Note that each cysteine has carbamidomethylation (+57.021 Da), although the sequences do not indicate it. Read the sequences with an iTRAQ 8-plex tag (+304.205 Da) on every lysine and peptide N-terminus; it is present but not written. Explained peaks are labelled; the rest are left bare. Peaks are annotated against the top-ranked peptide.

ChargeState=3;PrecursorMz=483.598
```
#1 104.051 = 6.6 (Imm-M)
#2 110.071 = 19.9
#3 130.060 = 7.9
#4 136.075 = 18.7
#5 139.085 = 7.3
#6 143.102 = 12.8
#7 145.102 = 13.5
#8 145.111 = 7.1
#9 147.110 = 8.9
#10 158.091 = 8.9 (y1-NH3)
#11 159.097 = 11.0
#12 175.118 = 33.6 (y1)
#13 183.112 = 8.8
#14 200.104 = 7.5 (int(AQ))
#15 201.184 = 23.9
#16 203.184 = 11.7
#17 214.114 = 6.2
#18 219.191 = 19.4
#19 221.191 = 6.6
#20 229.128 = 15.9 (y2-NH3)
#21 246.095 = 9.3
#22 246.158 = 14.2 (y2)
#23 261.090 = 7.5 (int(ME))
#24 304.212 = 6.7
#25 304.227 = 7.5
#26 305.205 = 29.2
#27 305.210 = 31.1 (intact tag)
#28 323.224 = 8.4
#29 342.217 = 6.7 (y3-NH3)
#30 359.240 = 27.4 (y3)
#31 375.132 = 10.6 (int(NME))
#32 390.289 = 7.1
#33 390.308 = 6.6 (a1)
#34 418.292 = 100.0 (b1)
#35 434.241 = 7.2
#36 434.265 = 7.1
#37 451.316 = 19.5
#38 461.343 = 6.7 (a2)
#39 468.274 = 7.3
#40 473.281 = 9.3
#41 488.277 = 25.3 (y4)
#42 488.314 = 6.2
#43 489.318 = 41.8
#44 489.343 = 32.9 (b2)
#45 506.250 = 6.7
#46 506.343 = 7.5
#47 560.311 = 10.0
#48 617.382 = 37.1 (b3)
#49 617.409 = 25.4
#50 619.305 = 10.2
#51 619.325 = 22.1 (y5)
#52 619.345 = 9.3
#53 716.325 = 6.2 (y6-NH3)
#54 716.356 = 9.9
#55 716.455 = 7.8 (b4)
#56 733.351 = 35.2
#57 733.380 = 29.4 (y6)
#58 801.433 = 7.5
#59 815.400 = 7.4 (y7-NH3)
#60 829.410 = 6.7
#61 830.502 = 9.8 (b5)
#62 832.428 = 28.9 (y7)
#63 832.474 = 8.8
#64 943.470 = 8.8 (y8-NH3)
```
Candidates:
1. LAQVNMELAR | 0.99
Mods: only the fixed ones
Formula: C55[13C]7H109N18[15N]O18S
Intensity explained: 51%
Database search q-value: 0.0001

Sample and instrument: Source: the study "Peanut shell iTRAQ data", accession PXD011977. The analysed material came from Arachis hypogaea. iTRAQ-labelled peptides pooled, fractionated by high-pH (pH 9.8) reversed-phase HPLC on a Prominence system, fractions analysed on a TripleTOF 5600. Recorded for this sample: run type: fraction series; material: shell; extract: high-pH reversed-phase peptide fraction; itraq channels: mixed treatment conditions. The sample was digested using trypsin. Tandem mass spectra were obtained on TripleTOF 5600.